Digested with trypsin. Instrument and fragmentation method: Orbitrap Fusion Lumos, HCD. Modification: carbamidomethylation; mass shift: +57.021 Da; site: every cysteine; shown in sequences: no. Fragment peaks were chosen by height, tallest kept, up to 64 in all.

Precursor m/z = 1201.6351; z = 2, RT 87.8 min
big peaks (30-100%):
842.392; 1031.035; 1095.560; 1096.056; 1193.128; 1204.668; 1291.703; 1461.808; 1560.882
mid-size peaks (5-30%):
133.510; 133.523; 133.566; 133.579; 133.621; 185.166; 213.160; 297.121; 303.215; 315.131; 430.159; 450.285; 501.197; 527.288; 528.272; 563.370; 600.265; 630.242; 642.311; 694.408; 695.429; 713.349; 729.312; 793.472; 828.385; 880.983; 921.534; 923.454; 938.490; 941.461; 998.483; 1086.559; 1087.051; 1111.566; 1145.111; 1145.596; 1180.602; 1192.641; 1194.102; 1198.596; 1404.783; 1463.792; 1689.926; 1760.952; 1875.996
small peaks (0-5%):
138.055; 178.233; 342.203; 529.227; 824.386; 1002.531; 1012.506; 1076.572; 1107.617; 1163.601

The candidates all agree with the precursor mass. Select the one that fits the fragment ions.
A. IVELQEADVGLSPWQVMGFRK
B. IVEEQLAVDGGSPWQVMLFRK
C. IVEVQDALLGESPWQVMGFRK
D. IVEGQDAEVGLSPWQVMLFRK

Choose D, IVEGQDAEVGLSPWQVMLFRK.

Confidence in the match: 0.99
Annotated peaks: y2 = 303.215 | y3 = 450.285 | y4 = 563.370 | y5 = 694.408 | y6 = 793.472 | y7 = 921.534 | y8 = 1107.617 | y9 = 1204.668 | y10 = 1291.703 | y11 = 1404.783 | y12 = 1461.808 | y13 = 1560.882 | y14 = 1689.926 | y15 = 1760.952 | y15^2+ = 880.983 | y16 = 1875.996 | y16^2+ = 938.490 | y17^2+ = 1002.531 | y18^2+ = 1031.035 | y19^2+ = 1095.560 | b2 = 213.160 | b3 = 342.203 | b5 = 527.288 | b6 = 642.311 | b7 = 713.349 | b8 = 842.392 | b9 = 941.461 | b10 = 998.483 | b11 = 1111.566 | b12 = 1198.596 | y19-18^2+ = 1086.559 | y19-17^2+ = 1087.051 | b8-18 = 824.386 | b9-18 = 923.454 | b12-18 = 1180.602 | a2 = 185.166 | precursor-18^2+ = 1192.641 | precursor-17^2+ = 1193.128 | internal EGQ-18 = 297.121 | internal EGQ = 315.131 | internal EGQD = 430.159 | y19^2+ isotope = 1096.056